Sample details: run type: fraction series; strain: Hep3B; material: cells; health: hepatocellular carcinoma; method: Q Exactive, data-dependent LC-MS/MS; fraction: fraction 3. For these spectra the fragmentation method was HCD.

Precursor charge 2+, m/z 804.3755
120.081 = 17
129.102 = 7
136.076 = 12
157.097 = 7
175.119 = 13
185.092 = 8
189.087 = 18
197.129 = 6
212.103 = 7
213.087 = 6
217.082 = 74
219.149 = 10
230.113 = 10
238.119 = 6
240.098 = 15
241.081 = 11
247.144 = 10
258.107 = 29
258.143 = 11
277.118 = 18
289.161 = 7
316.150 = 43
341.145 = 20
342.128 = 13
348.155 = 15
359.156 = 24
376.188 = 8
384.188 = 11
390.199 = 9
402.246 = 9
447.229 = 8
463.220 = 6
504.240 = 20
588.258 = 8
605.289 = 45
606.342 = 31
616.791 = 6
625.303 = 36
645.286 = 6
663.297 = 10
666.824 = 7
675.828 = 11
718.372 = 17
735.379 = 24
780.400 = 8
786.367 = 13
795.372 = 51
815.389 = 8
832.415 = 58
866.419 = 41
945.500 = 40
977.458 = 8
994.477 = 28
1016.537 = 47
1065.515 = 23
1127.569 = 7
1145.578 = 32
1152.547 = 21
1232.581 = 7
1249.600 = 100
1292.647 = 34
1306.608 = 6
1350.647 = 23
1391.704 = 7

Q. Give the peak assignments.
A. immonium F at 120.081 | PS-CO internal at 157.097 | y1+ at 175.119 | PS internal at 185.092 | a2+ at 230.113 | b2-H2O+ at 240.098 | b2-NH3+ at 241.081 | b2+ at 258.107 | y2+ at 289.161 | b3-H2O+ at 341.145 | b3-NH3+ at 342.128 | b3+ at 359.156 | PSAQ internal at 384.188 | y3+ at 402.246 | y11-NH3++ at 616.791 | y11++ at 625.303 | y12-H2O++ at 666.824 | y12++ at 675.828 | y6+ at 735.379 | precursor-H2O++ at 795.372 | y7+ at 866.419 | y8-NH3+ at 977.458 | y8+ at 994.477 | y9+ at 1065.515 | y10+ at 1152.547 | y11-NH3+ at 1232.581 | y11+ at 1249.600 | y12+ at 1350.647

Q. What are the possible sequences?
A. QETPSAQMEGFLNR
Posterior probability: 99%
Alternative assignments: none

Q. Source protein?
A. Spectrin beta chain, non-erythrocytic 1 (SPTBN1, Q01082), residues 2193 to 2206.

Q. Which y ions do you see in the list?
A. y1, y2, y3, y6, y7, y8, y9, y10, y11 and y12.

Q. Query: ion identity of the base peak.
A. You are looking at y11+ at m/z 1249.600, which corresponds to the last 11 residues (PSAQMEGFLNR), charge 1+.